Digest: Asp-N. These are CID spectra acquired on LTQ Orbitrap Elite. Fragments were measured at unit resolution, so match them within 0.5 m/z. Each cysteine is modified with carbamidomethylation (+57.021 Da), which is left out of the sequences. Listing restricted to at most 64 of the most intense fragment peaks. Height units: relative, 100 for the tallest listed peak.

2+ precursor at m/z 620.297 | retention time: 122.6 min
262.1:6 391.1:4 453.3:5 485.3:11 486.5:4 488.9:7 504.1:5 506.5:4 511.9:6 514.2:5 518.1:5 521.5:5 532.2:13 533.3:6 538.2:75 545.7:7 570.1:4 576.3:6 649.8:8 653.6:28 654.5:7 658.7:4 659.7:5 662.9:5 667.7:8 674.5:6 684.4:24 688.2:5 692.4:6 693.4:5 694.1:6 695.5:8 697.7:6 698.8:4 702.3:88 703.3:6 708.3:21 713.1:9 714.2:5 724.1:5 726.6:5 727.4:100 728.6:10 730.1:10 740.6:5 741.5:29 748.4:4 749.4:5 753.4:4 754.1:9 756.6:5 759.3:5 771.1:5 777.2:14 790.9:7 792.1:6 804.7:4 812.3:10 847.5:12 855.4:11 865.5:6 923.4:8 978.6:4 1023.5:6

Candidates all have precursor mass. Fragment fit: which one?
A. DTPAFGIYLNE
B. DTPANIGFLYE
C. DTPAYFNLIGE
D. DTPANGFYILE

Answer: A
Matched b and y fragment ions: 9 for A, 3 for B, 5 for C and 5 for D.

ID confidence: 0.99
Peak identities:
y_2+ 262.1
y_4+ 538.2
y_6+ 708.3
y_7+ 855.4
y_9+ 1023.5
b_5+ 532.2
b_7+ 702.3
b_8+ 865.5
b_5-H2O+ 514.2
b_7-H2O+ 684.4
b_8-H2O+ 847.5
b_5+ 13C 533.3
b_7+ 13C 703.3